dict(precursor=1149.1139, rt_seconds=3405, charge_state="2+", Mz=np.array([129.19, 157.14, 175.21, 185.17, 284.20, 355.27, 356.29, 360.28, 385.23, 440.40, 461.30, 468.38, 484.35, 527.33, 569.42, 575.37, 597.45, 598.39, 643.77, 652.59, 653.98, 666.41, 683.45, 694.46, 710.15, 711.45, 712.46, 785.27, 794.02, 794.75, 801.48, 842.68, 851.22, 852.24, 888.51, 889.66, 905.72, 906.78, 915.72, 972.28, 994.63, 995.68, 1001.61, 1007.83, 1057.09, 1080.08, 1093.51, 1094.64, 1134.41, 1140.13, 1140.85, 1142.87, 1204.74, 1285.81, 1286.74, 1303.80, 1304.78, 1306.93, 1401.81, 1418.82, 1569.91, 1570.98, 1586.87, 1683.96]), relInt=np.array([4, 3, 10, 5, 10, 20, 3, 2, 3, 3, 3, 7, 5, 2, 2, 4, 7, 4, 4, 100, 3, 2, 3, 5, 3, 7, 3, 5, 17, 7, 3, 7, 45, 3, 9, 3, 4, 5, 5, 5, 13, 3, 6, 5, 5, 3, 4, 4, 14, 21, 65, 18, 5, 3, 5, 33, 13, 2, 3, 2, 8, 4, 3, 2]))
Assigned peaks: 175.21 = y1 +R, 360.28 = y3 +GQ, 461.30 = y4 +T, 575.37 = y5 +N, 1204.74 = y11, 1303.80 = y12 +V, 652.59 = y12^2, 1418.82 = y13 +D, 710.15 = y13^2, 1586.87 = y15 +PA, 794.02 = y15^2, 851.22 = y16^2 +N, 915.72 = y17^2 +E, 972.28 = y18^2 +I, 1057.09 = y20^2 +VA, 185.17 = b2 +AI, 284.20 = b3 +V, 355.27 = b4 +A, 468.38 = b5 +I, 597.45 = b6 +E, 711.45 = b7 +N, 994.63 = b10 +PAD, 1093.51 = b11 +V, 801.48 = y7-17, 888.51 = y8-17, 1001.61 = y9-17, 1285.81 = y12-18, 1286.74 = y12-17, 1401.81 = y13-17, 1569.91 = y15-17, 1683.96 = y16-17, 694.46 = b7-17, 440.40 = a5, 569.42 = a6, 683.45 = a7, 1140.13 = prec-18^2, 356.29 = b4 13C, 712.46 = b7 13C, 889.66 = y8-17 13C, 995.68 = b10 13C, 1304.78 = y12 13C, 1570.98 = y15-17 13C
Rank 1: AIVAIENPADVSVISSRNTGQR (prob. 99%)
Mods: none
Molecular formula: C96H165N31O34
Theoretical neutral mass: 2296.2135 Da
Backbone bonds with an ion: 13 of 21
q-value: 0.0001
Measured neutral mass: 2296.213 Da
Stretches of unproven order: A1-I2, P8-A9, S12-R17, G20-Q21

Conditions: Sample from Homo sapiens. Recorded for this sample: strain: HEK293T; material: cells; extract: GFP-Trap immunoprecipitate, on-bead tryptic digest. For digestion, trypsin was used. These are HCD spectra acquired on Orbitrap Fusion. MS2 resolution: low (0.5 m/z tolerance).